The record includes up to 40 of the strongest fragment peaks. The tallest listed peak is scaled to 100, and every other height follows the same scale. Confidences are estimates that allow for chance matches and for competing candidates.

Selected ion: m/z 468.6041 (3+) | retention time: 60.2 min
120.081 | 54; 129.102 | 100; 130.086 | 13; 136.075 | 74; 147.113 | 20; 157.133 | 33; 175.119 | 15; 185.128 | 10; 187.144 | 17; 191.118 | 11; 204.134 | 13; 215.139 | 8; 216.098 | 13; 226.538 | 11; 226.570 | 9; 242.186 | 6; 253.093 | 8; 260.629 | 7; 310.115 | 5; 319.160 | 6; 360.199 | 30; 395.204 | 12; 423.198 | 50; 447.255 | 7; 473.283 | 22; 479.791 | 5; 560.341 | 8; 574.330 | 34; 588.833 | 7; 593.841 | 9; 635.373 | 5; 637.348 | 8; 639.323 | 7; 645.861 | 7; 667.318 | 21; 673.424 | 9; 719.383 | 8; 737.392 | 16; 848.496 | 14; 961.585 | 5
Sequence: INTNIGFRDIIK
Confidence in the match: 0.99
PTMs: none; Calculated monoisotopic mass: 1402.7932 Da; Precursor error: -2.0 ppm; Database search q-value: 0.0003
Assigned peaks: 129.102: y1-H2O, 120.081: immonium F, 147.113: y1, 187.144: y3++, 848.496: y7, 130.086: y1-NH3, 637.348: y11-NH3++, 645.861: y11++, 242.186: y2-H2O, 961.585: y8
Probably co-isolated: FKITLQLLKDGK, charge 3, m/z 468.63; its peaks: 204.134: y2, 319.160: y3, 447.255: y4, 560.341: y5, 673.424: y6

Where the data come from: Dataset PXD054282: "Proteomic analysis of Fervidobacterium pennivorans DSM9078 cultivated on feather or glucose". Origin (species): Fervidobacterium pennivorans DSM 9078. Experimental condition: strain: DSM 9078; genome: CP003260. The digestion used trypsin. These spectra were measured on Orbitrap Exploris 480.